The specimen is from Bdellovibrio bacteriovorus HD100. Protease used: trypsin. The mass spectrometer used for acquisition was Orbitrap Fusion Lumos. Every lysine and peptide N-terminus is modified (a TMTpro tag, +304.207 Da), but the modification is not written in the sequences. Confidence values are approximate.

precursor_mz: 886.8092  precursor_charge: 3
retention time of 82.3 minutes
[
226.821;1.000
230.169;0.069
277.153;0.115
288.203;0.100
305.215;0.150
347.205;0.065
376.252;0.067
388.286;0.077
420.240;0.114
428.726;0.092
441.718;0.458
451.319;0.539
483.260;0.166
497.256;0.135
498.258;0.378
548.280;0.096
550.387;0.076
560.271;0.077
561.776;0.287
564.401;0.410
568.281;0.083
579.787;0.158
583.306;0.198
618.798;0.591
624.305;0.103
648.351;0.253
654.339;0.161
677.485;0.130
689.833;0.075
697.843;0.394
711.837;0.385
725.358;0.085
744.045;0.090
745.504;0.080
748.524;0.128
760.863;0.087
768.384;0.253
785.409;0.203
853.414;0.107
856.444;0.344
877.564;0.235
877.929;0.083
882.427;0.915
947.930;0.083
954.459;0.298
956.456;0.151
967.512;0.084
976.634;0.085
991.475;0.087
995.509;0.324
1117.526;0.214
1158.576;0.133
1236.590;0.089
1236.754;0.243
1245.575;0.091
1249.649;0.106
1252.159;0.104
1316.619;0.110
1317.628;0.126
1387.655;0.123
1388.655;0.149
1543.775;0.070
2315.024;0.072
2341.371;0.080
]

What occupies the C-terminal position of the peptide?
K = lysine.

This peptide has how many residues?
Its length is 17 residues.

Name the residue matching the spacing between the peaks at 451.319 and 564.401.
That is a gap of 113.082, so it matches leucine or isoleucine (L/I) (residue mass 113.084).

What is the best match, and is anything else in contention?
DLDHAHENWPYVEALLK [99%]

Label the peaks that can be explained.
y1 +K at 451.319; y2 +L at 564.401; y3 +L at 677.485; y4 +A at 748.524; y5 +E at 877.564; y6 +V at 976.634; y8 +PY at 1236.754; b1 +D at 420.240; b3 +LD at 648.351; b4 +H at 785.409; b5 +A at 856.444; b5^2 at 428.726; b6^2 +H at 497.256; b7^2 +E at 561.776; b8 +N at 1236.590; b8^2 at 618.798; b9^2 +W at 711.837; b14^2 at 991.475; b12-H2O^2 at 882.427; PYVEA internal at 560.271; cleaved tag at 305.215
Probable co-eluting peptide: YDANNIYLAAQYTQTYNATR, 3+, precursor 886.77. Ions: y3 at 347.205; b2 at 583.306; y5 at 624.305; b3 at 654.339; y6 at 725.358; b4 at 768.384; y7 at 853.414; y8 at 954.459; b6 at 995.509; y9 at 1117.526; b7 at 1158.576; y10 at 1245.575; y11 at 1316.619; y12 at 1387.655